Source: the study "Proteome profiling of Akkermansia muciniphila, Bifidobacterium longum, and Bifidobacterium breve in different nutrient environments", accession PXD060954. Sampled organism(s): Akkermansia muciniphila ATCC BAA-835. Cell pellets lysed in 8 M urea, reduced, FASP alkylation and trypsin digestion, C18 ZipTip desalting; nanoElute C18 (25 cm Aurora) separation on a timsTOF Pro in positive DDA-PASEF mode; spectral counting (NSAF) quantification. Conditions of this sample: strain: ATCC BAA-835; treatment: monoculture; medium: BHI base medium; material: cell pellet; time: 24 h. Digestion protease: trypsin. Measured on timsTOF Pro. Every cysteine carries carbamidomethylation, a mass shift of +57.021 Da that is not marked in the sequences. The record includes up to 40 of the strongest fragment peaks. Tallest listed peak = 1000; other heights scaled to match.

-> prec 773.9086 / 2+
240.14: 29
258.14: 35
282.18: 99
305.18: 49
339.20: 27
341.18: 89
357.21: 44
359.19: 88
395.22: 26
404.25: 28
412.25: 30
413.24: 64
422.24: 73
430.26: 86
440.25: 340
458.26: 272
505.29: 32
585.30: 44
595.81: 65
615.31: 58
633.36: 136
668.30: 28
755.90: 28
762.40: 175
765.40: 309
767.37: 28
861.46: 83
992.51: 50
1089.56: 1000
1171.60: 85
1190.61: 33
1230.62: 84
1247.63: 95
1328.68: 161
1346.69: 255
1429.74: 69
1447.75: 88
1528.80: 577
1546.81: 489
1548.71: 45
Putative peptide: VTVGTPMVEGATVSAK
Certainty: almost certain, 99%
Modified residues: none
Chemical formula: C66H115N17O23S
Monoisotopic mass: 1545.8072 Da
Precursor error: -3.0 ppm
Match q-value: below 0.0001
Source protein: Large ribosomal subunit protein bL21 (rplU, B2UNV2)
Location: 49-64
Species: Akkermansia muciniphila
Measured neutral mass: 1545.803 Da
Order not fixed by the main ion series: G10-A11, S14-K16
Interpreted peaks: 305.18 is y3; 404.25 is y4; 505.29 is y5; 633.36 is y7; 762.40 is y8; 861.46 is y9; 992.51 is y10; 1089.56 is y11; 1190.61 is y12; 595.81 is y12++; 1247.63 is y13; 1346.69 is y14; 1447.75 is y15; 357.21 is b4; 458.26 is b5; 615.31 is y13-H2O++; 1328.68 is y14-H2O; 1429.74 is y15-H2O; 282.18 is b3-H2O; 339.20 is b4-H2O; 440.25 is b5-H2O; 430.26 is a5; 1546.81 is precursor; 240.14 is internal TVG-H2O; 258.14 is internal TVG; 359.19 is internal TVGT